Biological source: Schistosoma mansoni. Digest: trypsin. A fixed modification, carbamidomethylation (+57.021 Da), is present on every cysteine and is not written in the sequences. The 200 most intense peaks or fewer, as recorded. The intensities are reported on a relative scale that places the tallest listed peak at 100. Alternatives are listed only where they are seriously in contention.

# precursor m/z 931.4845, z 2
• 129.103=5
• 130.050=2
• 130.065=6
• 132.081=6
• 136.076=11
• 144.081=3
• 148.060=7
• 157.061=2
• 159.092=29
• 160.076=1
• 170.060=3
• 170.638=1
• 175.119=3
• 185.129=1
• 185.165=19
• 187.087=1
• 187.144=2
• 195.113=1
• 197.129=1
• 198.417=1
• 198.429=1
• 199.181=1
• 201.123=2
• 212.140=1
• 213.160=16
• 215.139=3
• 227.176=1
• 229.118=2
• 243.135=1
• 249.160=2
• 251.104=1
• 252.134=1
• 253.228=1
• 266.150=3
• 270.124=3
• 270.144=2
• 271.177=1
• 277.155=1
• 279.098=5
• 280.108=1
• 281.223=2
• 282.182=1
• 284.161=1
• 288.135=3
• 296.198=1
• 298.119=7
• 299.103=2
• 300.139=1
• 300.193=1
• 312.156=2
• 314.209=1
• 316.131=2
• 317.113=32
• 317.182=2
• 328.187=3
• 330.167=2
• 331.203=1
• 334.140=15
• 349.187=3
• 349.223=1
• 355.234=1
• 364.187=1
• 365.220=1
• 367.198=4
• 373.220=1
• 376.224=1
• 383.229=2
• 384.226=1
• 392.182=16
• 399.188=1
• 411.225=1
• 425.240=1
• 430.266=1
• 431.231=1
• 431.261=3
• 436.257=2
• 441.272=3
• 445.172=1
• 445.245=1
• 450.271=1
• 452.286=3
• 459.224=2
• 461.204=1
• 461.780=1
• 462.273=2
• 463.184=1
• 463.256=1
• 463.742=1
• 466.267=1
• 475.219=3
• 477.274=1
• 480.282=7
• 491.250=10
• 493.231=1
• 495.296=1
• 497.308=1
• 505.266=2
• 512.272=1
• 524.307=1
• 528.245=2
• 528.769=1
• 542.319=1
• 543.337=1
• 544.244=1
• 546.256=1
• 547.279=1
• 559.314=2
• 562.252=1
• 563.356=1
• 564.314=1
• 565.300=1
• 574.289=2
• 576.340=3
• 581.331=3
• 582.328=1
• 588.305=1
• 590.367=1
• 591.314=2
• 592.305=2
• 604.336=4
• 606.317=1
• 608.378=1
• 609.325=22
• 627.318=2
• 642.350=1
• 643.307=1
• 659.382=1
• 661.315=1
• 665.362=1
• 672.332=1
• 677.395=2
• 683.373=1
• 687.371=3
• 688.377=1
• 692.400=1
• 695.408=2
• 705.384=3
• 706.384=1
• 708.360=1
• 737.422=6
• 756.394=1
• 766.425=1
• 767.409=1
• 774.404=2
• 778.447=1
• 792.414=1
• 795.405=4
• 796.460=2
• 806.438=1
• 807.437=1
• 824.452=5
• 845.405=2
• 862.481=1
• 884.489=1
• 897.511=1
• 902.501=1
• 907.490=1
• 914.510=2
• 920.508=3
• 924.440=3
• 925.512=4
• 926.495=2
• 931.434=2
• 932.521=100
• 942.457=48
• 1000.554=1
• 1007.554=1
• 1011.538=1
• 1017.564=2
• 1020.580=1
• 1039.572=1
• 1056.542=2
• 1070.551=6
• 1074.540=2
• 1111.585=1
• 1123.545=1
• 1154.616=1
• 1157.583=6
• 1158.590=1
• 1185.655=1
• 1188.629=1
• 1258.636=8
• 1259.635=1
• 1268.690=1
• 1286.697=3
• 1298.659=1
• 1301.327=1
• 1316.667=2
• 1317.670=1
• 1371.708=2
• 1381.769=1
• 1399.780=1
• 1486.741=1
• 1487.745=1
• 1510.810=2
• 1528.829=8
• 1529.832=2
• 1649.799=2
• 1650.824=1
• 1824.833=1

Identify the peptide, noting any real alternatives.
VLYDLTSKPPATIEWE (prob. 99%)

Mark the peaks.
y8+ at 942.457, imm(W) at 159.092, int. PPATIE at 609.325, a2+ at 185.165, int. LYD at 392.182, b2+ at 213.160, y2+ at 334.140, imm(Y) at 136.076, b4+ at 491.250, y11+ at 1258.636, b14+ at 1528.829, y1+ at 148.060, int. PPATI at 480.282, y10+ at 1157.583, y9+ at 1070.551, int. YD at 279.098, int. PPAT at 367.198, b5+ at 604.336, int. PPA at 266.150, a5+ at 576.340, b6-H2O+ at 687.371, b6+ at 705.384, b12+ at 1286.697, b8+ at 920.508, y8-H2O+ at 924.440, int. LT at 215.139, int. LYDL at 505.266, y7+ at 845.405, b7-H2O+ at 774.404, b9+ at 1017.564, y12+ at 1371.708, int. PAT at 270.144, int. DL at 229.118, b14-H2O+ at 1510.810, y1-H2O+ at 130.050, int. DL-CO at 201.123, int. LT-CO at 187.144, y2-H2O+ at 316.131, int. DLT-H2O at 312.156, int. PATI at 383.229, int. LY-CO at 249.160, int. DLT at 330.167, int. TSK at 317.182, y14+ at 1649.799, b14+ iso1 at 1529.832, b3+ at 376.224, b12-H2O+ at 1268.690, b8-H2O+ at 902.501, int. LT-H2O at 197.129, int. YDLT at 493.231, int. PAT-H2O at 252.134, y13+ at 1486.741, y3-H2O+ at 445.172, b13+ at 1399.780, y13+ iso1 at 1487.745, int. LY at 277.155, b11+ at 1185.655, y11+ iso1 at 1259.635, b7+ at 792.414, y3+ at 463.184, int. PATIE at 512.272, b13-H2O+ at 1381.769, a4+ at 463.256, int. IE at 243.135, int. PP at 195.113, int. YD-CO at 251.104, b6+ iso1 at 706.384, int. LTSK at 430.266, b6-H2O+ iso1 at 688.377, y10+ iso1 at 1158.590

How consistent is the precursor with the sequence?
Since the calculated m/z is 931.4827, the error works out to +1.9 ppm.

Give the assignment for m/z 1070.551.
m/z 1070.551: y9+, the last 9 residues (KPPATIEWE), charge 1+.